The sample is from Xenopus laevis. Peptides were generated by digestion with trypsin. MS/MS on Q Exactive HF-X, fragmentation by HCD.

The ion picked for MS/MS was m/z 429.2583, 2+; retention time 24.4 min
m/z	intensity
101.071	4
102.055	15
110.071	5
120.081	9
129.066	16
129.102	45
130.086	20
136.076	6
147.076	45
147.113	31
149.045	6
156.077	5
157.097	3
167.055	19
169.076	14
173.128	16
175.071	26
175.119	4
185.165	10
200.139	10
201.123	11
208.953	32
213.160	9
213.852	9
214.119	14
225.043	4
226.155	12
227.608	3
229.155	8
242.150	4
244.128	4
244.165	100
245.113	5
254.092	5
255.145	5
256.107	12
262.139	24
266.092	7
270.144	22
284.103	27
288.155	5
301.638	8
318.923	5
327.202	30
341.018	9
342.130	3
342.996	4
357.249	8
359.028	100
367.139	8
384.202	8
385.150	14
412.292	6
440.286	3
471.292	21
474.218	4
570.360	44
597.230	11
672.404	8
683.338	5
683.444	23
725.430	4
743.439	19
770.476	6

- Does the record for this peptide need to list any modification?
  Modifications to report: none.

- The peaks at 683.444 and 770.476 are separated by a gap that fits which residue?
  Observed difference: 87.032. Matching residue: serine (S). Residue mass: 87.032.

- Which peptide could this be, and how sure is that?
  SSLVNIPK
How sure: confident, 99%

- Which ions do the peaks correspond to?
  244.165 [y2], 129.102 [y1-H2O], 147.076 [a2], 570.360 [y5], 147.113 [y1], 327.202 [internal-LVN], 175.071 [b2], 683.444 [y6], 270.144 [b3-H2O], 471.292 [y4], 130.086 [y1-NH3], 226.155 [y2-H2O], 357.249 [y3], 770.476 [y7], 288.155 [b3], 440.286 [internal-LVNI]

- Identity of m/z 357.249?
  The peak at m/z 357.249 comes from y3, that is, the last 3 residues (IPK), charge 1+.